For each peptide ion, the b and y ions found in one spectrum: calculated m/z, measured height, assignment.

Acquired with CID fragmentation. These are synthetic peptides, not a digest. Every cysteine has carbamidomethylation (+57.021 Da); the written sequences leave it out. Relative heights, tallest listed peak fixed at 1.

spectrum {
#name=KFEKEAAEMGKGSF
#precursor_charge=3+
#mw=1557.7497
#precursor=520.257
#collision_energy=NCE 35
Peak m/z,rel. int.,annotation
166.086,0.04,y1
276.171,0.02,b2
313.652,0.03,y6++
367.198,0.02,b6++
402.716,0.04,b7++
405.213,0.06,b3
413.692,0.01,y8++
438.235,0.03,y4
449.210,0.03,y9++
467.237,0.05,b8++
495.256,0.26,y5
532.758,0.03,b9++
533.308,0.04,b4
561.268,0.02,b10++
577.779,0.04,y11++
625.316,0.02,b11++
626.297,0.25,y6
642.300,0.09,y12++
653.827,0.02,b12++
662.351,0.02,b5
697.343,0.13,b13++
715.835,1.00,y13++
733.388,0.02,b6
755.339,0.11,y7
804.425,0.02,b7
826.376,0.05,y8
897.413,0.02,y9
933.468,0.01,b8
1026.456,0.01,y10
}

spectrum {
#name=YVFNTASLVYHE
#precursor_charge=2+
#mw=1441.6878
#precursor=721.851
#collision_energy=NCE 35
Peak m/z,rel. int.,annotation
263.139,0.26,b2
285.119,0.10,y2
410.207,0.10,b3
448.183,0.31,y3
517.251,0.02,y9++
524.250,0.08,b4
547.251,0.52,y4
590.785,0.23,y10++
625.298,0.21,b5
640.320,0.04,y11++
648.325,0.19,b11++
660.335,0.18,y5
696.335,0.12,b6
747.367,0.55,y6
783.367,0.03,b7
818.404,0.58,y7
896.451,0.13,b8
919.452,0.31,y8
995.520,0.15,b9
1033.495,0.40,y9
1158.583,0.05,b10
1180.563,1.00,y10
1279.632,0.02,y11
1295.642,0.02,b11
}

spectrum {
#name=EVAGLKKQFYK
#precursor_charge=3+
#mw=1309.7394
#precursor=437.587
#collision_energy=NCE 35
Peak m/z,rel. int.,annotation
147.113,0.04,y1
155.592,0.02,y2++
229.118,0.09,b2
293.155,0.08,y4++
300.155,0.01,b3
357.177,0.08,b4
421.250,0.31,y6++
457.245,0.08,y3
477.792,0.04,y7++
501.293,0.02,b9++
506.303,0.41,y8++
541.821,1.00,y9++
582.824,0.30,b10++
585.303,0.08,y4
591.356,0.09,y10++
598.356,0.02,b6
713.398,0.01,y5
}

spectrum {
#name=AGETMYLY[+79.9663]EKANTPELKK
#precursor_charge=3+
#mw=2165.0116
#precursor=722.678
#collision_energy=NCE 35
Peak m/z,rel. int.,annotation
258.108,0.04,b3
259.171,0.01,y4++
275.208,0.01,y2
358.221,0.02,y6++
359.156,0.06,b4
388.292,0.05,y3
415.243,0.03,y7++
450.761,0.03,y8++
490.197,0.07,b5
514.809,0.04,y9++
517.334,0.02,y4
579.330,0.05,y10++
614.387,0.12,y5
633.759,0.04,b10++
653.260,0.19,b6
669.278,0.05,b11++
700.845,0.41,y11++
715.435,0.04,y6
757.387,0.43,y12++
766.344,0.03,b7
776.823,0.03,b13++
829.478,0.13,y7
838.918,1.00,y13++
889.871,0.17,b15++
900.515,0.05,y8
904.439,0.49,y14++
946.413,0.04,b16++
954.962,0.56,y15++
1009.374,0.04,b8
1010.460,0.09,b17++
1019.484,0.10,y16++
1028.610,0.01,y9
1047.995,0.05,y17++
1138.416,0.01,b9
1157.652,0.01,y10
}

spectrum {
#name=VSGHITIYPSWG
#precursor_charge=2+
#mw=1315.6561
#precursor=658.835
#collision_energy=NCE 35
Peak m/z,rel. int.,annotation
262.119,0.10,y2
349.151,0.02,y3
381.188,0.01,b4
446.203,0.75,y4
484.764,0.03,b9++
494.272,0.06,b5
528.280,0.04,b10++
537.274,0.02,y9++
565.785,0.06,y10++
595.320,0.04,b6
609.267,0.53,y5
621.319,0.40,b11++
708.404,0.53,b7
722.351,0.02,y6
823.398,0.06,y7
871.467,1.00,b8
968.520,0.04,b9
1055.552,0.18,b10
1073.542,0.01,y9
}

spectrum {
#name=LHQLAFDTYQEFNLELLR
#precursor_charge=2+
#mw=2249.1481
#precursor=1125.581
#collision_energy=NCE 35
Peak m/z,rel. int.,annotation
379.209,0.24,b3
401.287,0.13,y3
492.293,0.16,b4
530.330,0.19,y4
545.272,0.04,b9++
563.330,0.36,b5
581.317,0.01,y9++
643.414,0.15,y5
673.822,0.01,b11++
710.398,0.41,b6
713.372,0.02,y11++
757.457,0.33,y6
770.886,0.02,y12++
804.378,0.03,b13++
825.425,0.37,b7
844.420,0.02,y13++
879.938,0.02,y14++
904.525,0.51,y7
926.473,0.21,b8
936.481,0.05,y15++
981.983,0.03,b16++
1000.510,0.22,y16++
1033.568,0.46,y8
1038.526,0.02,b17++
1069.039,0.41,y17++
1089.536,0.41,b9
1161.626,0.64,y9
1217.595,0.26,b10
1324.690,0.55,y10
1346.638,0.26,b11
1425.737,0.93,y11
1493.706,0.23,b12
1540.764,1.00,y12
1607.749,0.07,b13
1687.833,0.91,y13
1720.833,0.16,b14
1758.870,0.60,y14
1849.875,0.13,b15
1871.954,0.36,y15
1962.960,0.06,b16
}

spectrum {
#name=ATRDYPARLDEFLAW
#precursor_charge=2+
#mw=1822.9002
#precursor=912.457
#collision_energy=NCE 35
Peak m/z,rel. int.,annotation
276.134,0.02,y2
329.193,0.05,b3
388.190,0.02,b7++
444.220,0.55,b4
466.241,0.09,b8++
522.783,0.03,b9++
536.287,0.05,y4
580.296,1.00,b10++
607.283,0.10,b5
609.319,0.02,y10++
644.818,0.25,b11++
665.329,0.05,y5
690.851,0.04,y11++
704.336,0.05,b6
718.352,0.16,b12++
748.364,0.02,y12++
774.894,0.25,b13++
775.373,0.17,b7
780.356,0.04,y6
810.412,0.53,b14++
826.415,0.10,y13++
876.939,0.09,y14++
893.440,0.03,y7
931.474,0.03,b8
1044.558,0.01,b9
1049.542,0.03,y8
1120.579,0.02,y9
1159.585,0.09,b10
1217.631,0.19,y10
1288.628,0.02,b11
1380.695,0.79,y11
1495.722,0.08,y12
}

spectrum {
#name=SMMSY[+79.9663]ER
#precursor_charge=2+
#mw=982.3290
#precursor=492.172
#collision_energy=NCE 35
Peak m/z,rel. int.,annotation
175.119,0.02,y1
219.080,0.27,b2
304.162,0.04,y2
350.120,0.09,b3
383.135,0.38,y5++
437.152,0.04,b4
448.656,0.04,y6++
547.191,0.11,y3
634.223,0.47,y4
680.182,0.01,b5
765.264,1.00,y5
809.225,0.01,b6
}

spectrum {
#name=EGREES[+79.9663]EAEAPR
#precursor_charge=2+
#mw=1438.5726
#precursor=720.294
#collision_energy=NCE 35
Peak m/z,rel. int.,annotation
272.172,0.58,y2
343.172,1.00,b3
472.215,0.23,b4
484.671,0.03,b8++
543.289,0.29,y5
584.711,0.04,b10++
601.258,0.19,b5
627.262,0.16,y10++
633.238,0.02,b11++
655.772,0.31,y11++
768.256,0.02,b6
839.329,0.19,y7
897.299,0.04,b7
968.372,0.12,y8
1097.378,0.23,b9
1168.415,0.17,b10
1265.468,0.02,b11
}

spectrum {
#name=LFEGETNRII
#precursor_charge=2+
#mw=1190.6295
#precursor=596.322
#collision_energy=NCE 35
Peak m/z,rel. int.,annotation
245.186,0.06,y2
261.160,0.20,b2
390.202,0.07,b3
401.287,0.06,y3
401.725,0.02,y7++
447.224,0.19,b4
466.246,0.18,y8++
474.233,0.35,b8++
515.330,0.10,y4
530.775,1.00,b9++
539.780,0.29,y9++
576.266,0.07,b5
616.378,0.20,y5
677.314,0.04,b6
745.420,0.05,y6
791.357,0.01,b7
802.442,0.27,y7
931.484,0.39,y8
947.458,0.18,b8
1060.542,0.08,b9
1078.553,0.02,y9
}

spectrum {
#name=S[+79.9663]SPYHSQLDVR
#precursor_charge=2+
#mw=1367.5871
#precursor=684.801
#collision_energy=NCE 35
Peak m/z,rel. int.,annotation
255.038,0.01,b2
274.187,1.00,y2
359.198,0.01,y6++
370.126,0.01,b6++
389.214,0.05,y3
427.728,0.04,y7++
502.298,0.04,y4
509.259,0.02,y8++
515.154,0.02,b4
548.211,0.01,b9++
557.786,0.30,y9++
597.745,0.04,b10++
601.302,0.18,y10++
630.357,0.05,y5
652.213,0.05,b5
717.389,0.12,y6
739.245,0.01,b6
854.448,0.11,y7
867.303,0.01,b7
980.387,0.09,b8
1017.511,0.10,y8
1095.414,0.32,b9
1194.483,0.02,b10
}

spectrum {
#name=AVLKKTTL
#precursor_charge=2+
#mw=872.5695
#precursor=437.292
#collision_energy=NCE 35
Peak m/z,rel. int.,annotation
132.102,0.12,y1
171.113,0.27,b2
233.150,0.17,y2
284.197,0.08,b3
295.697,0.05,y5++
321.221,0.04,b6++
334.197,0.06,y3
352.239,1.00,y6++
371.745,0.54,b7++
401.773,0.25,y7++
412.292,0.03,b4
462.292,0.18,y4
540.387,0.09,b5
590.387,0.39,y5
641.434,0.14,b6
703.471,0.71,y6
742.482,0.26,b7
}